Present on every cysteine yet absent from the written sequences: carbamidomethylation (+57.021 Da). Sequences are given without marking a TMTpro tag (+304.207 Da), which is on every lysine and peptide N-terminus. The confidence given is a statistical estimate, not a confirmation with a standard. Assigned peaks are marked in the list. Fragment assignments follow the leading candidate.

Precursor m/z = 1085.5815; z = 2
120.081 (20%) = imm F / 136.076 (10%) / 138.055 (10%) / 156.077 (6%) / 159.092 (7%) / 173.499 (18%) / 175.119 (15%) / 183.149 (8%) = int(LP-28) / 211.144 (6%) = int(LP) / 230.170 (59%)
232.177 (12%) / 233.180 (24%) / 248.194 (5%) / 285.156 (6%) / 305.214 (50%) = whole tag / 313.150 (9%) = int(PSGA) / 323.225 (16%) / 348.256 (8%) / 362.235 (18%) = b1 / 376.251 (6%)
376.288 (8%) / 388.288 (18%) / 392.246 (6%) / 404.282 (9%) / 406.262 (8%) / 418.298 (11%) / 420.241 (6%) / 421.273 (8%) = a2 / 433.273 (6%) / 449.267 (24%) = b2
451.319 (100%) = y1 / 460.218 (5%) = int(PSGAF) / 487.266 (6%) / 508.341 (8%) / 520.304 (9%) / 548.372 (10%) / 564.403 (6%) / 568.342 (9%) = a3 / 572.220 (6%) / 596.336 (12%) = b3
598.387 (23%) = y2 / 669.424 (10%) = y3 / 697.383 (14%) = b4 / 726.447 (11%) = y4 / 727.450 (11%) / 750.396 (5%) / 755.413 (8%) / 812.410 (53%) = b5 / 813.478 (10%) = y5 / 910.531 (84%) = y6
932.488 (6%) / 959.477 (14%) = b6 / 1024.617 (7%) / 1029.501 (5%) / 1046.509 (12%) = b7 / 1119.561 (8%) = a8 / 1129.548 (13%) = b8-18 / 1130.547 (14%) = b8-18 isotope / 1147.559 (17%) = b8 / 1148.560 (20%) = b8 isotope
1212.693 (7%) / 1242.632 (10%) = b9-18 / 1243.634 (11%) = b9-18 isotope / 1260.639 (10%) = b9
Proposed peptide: GSFTDFSTLPSGAFK [0.99]
Elemental formula: C88[13C]14H154N18[15N]4O29; Theoretical neutral mass: 2169.1603 Da; Matched intensity: 62%; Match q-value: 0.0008; Observed mass: 2169.148 Da

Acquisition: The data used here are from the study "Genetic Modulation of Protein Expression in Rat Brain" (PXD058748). Sample origin: Rattus norvegicus. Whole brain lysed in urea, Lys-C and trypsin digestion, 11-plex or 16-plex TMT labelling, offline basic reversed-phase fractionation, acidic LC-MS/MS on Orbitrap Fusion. Sample details: material: whole brain. Protease used: trypsin. Data were collected with HCD fragmentation on Orbitrap Fusion.